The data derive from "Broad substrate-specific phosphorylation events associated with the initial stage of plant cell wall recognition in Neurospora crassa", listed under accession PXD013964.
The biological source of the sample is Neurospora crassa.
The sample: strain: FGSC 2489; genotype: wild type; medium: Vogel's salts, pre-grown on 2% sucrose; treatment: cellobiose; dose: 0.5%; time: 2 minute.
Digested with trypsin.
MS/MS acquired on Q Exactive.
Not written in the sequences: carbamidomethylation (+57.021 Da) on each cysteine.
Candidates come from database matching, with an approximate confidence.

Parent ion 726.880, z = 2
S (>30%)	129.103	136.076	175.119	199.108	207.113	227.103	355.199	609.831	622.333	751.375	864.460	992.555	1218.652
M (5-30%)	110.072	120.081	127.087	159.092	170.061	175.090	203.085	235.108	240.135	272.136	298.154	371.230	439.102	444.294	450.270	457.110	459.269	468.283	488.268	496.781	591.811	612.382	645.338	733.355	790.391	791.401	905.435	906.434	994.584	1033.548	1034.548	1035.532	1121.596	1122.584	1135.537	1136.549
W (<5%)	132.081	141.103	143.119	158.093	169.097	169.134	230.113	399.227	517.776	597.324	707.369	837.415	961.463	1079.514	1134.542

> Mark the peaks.
175.12,y1
459.27,y4
622.33,y5
751.38,y6
864.46,y7
992.56,y8
496.78,y8++
1121.60,y9
1218.65,y10
609.83,y10++
235.11,b2
158.09,y1-NH3
272.14,y2-NH3
488.27,y8-NH3++
207.11,a2
141.10,AP-CO internal
169.10,AP internal
199.11,PE-CO internal
227.10,PE internal
355.20,PEK internal
371.23,EKI internal
468.28,PEKI internal
597.32,PEKIE internal
136.08,Y immonium

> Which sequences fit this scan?
1. YAPEKIEYGINR, 0.99